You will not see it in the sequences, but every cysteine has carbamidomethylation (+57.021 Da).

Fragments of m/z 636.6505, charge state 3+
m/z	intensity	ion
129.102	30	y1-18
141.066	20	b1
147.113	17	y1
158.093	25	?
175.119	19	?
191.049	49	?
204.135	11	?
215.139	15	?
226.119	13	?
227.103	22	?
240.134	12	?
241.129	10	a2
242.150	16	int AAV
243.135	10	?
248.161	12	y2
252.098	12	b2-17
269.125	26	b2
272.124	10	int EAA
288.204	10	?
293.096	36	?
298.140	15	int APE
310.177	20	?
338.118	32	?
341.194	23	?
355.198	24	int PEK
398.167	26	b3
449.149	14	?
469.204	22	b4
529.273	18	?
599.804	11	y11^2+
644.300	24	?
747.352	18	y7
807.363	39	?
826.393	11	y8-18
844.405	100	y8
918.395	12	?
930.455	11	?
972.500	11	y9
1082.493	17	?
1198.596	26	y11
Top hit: (+43.01)-PQEAAVAPEKPPASDETK
Match confidence: very high, 99%
Mods: carbamylation on the N-terminus
Molecular formula: C81H130N22O31
Calculated monoisotopic mass: 1906.9272 Da
Explained intensity: 49%
Source protein: Myristoylated alanine-rich C-kinase substrate (MARCKS, P29966)
Order not shown by the fragments: A5-A7, P8-E9, P12-E16

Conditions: In terms of species, the sample is from Homo sapiens. Experimental condition: clinical group: histologically normal; time: fetal; material: brain; extract: basic reversed-phase peptide fractionation; method: basic reversed-phase fractionation, LTQ Orbitrap Elite; fraction: 01. Enzyme used for proteolysis: trypsin. Fragmentation technique: HCD.